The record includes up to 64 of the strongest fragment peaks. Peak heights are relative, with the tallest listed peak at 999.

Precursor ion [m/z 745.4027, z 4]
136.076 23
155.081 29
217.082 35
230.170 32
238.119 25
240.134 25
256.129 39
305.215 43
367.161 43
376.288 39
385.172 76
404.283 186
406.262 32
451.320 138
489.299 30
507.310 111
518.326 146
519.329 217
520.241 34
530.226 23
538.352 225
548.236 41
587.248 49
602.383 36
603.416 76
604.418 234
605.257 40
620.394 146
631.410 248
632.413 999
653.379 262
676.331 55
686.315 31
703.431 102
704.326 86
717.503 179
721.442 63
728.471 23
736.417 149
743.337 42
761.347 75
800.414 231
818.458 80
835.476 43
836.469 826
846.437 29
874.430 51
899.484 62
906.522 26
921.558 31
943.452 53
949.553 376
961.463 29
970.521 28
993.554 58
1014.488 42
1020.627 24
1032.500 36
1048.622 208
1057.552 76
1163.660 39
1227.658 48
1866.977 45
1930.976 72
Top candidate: [TMTpro]-TTLTDLVPGTEYGVGISAVM[Oxidation]N[Deamidated]SK[TMTpro] (99%)
Molecular formula: C118[13C]14H218N26[15N]4O44S; Precursor mass error: +0.1 ppm; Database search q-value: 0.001; Protein: Tenascin-R (Tnr, Q05546); Residues: 650-672; Observed mass: 2977.582 Da; Stretches of unproven order: P8-V14, G15-I16
Fragment ions: imm(Y) 136.08, internal PG 155.08, internal TD 217.08, internal PGT-18 238.12, internal PGT 256.13, cleaved tag 305.22, internal PGTE 385.17, b1 406.26, y1 451.32, b2-18 489.30, b2 507.31, y2 538.35, internal PGTEY 548.24, b3-18 602.38, internal PGTEYG 605.26, b3 620.39, y3 653.38, b4-18 703.43, b4 721.44, y4-64 736.42, y4 800.41, b5-18 818.46, b5 836.47, y5 899.48, y6-64 906.52, a6 921.56, b6 949.55, y6 970.52, y7-64 993.55, a7 1020.63, b7 1048.62, y7 1057.55, y9-64 1163.66, y9 1227.66, y16-64 1866.98, y16 1930.98

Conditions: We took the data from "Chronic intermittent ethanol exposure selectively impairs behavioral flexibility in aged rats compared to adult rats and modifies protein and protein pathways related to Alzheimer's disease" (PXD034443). The sample was obtained from Rattus norvegicus. Experimental condition: material: hippocampus; time: young adult (8 weeks old at start); tmt mix: ethanol gavage and water gavage rats; fraction: 3. Protease used: trypsin. The experiment used Q Exactive HF as its mass spectrometer.